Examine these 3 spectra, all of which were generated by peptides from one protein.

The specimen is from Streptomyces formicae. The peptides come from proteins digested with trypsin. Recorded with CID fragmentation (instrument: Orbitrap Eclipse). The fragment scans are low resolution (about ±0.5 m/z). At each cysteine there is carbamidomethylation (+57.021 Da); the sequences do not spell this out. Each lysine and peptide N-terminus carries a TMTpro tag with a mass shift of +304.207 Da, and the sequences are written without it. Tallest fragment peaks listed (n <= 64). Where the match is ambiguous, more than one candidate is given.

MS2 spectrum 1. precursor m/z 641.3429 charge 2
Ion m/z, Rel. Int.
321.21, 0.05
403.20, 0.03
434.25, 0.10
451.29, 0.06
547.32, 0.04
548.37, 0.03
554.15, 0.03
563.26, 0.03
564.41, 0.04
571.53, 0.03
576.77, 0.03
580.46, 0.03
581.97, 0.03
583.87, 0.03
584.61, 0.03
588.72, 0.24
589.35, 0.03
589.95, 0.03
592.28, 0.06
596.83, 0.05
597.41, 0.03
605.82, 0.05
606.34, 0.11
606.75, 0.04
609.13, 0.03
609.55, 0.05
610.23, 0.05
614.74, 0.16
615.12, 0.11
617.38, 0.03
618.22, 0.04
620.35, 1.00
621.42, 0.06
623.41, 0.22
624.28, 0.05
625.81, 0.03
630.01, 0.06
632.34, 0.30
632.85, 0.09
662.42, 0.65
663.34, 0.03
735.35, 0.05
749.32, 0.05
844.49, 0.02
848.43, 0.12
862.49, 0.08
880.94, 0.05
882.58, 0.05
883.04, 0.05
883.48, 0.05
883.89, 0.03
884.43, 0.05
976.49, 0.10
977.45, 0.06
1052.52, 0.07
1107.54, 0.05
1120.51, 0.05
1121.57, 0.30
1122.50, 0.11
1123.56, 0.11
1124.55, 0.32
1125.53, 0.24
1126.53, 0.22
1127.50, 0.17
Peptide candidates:
  EIDSINMR [almost certain]
Fragment assignments:
403.20: y3-NH3
434.25: b1
547.32: b2
620.35: y5
621.42: y5 M+1
632.34: parent-H2O²⁺
662.42: b3
663.34: b3 M+1
735.35: y6
749.32: b4
844.49: b5-H2O
848.43: y7
862.49: b5
976.49: b6
977.45: b6 M+1
1107.54: b7

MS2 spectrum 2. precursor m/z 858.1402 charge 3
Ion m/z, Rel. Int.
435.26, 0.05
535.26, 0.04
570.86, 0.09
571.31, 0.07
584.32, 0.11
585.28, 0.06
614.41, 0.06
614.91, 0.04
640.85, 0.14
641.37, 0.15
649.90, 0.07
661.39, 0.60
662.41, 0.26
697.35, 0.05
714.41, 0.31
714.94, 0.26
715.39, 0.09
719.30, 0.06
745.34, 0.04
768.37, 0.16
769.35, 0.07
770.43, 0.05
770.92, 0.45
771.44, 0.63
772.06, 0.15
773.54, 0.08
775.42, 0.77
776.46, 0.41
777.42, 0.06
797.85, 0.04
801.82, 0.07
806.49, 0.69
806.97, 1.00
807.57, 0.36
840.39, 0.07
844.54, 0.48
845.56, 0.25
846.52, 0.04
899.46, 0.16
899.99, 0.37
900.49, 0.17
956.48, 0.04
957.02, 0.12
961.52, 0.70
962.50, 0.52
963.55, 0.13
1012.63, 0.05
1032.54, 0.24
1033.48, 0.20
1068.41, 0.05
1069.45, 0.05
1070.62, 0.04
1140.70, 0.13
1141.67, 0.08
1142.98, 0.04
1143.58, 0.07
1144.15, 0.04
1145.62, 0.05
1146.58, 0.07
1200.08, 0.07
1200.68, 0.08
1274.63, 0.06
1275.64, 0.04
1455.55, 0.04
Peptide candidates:
  ILELAPAGASAELAWNPEFLR [almost certain]
Fragment assignments:
435.26: y3
570.86: b9²⁺
614.41: b10²⁺
640.85: b11-H2O²⁺
649.90: b11²⁺
661.39: y5
662.41: y5 M+1
714.41: b12²⁺
771.44: b13²⁺
773.54: b4
775.42: y6
776.46: y6 M+1
806.49: b14²⁺
844.54: b5
845.56: b5 M+1
899.99: b15²⁺
900.49: y17²⁺
957.02: y18²⁺ or b16²⁺
961.52: y7
962.50: y7 M+1
1012.63: b7
1032.54: y8
1140.70: b9
1141.67: b9 M+1
1145.62: y9
1274.63: y10
1275.64: y10 M+1

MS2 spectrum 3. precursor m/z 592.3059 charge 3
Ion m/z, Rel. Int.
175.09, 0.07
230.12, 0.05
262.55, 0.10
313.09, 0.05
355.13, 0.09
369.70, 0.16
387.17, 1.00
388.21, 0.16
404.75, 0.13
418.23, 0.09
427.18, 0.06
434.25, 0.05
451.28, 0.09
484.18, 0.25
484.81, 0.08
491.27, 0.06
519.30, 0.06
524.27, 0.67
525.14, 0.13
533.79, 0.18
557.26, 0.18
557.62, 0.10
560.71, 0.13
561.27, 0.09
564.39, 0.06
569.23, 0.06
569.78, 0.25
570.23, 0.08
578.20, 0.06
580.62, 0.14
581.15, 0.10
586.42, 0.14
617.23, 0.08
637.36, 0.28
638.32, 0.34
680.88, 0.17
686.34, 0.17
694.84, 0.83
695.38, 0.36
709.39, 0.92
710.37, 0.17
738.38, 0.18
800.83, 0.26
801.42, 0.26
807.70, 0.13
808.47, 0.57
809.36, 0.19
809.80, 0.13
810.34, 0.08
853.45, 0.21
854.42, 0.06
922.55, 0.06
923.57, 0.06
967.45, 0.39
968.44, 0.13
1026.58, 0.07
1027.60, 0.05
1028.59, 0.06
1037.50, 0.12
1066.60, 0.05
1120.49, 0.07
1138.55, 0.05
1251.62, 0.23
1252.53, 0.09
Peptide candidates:
  EGFAVNDTLHPDR [almost certain]
Fragment assignments:
175.09: y1
262.55: y4²⁺
369.70: y6²⁺
387.17: y3
388.21: y3 M+1
404.75: b5²⁺
418.23: y7-H2O²⁺
427.18: y7²⁺
434.25: b1
484.18: y8²⁺
491.27: b2
519.30: b7²⁺
524.27: y4
525.14: y4 M+1
533.79: y9²⁺
569.23: y10²⁺
586.42: parent-H2O³⁺
637.36: y5
638.32: b3
686.34: b10-NH3²⁺ or b10-H2O²⁺
694.84: b10²⁺
709.39: b4
710.37: b4 M+1
738.38: y6
800.83: b12²⁺
808.47: b5
809.36: b5 M+1
853.45: y7
854.42: y7 M+1
922.55: b6
967.45: y8
968.44: y8 M+1
1037.50: b7
1066.60: y9
1138.55: b8
1251.62: b9
1252.53: b9 M+1

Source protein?
UDP-glucose 6-dehydrogenase (KY5_3218c, A0A291Q9N8).

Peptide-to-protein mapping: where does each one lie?
ILELAPAGASAELAWNPEFLR (142-162), EGFAVNDTLHPDR (163-175), EIDSINMR (297-304).

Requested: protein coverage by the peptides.
The peptides cover 42 of the 447 residues, i.e. 9%.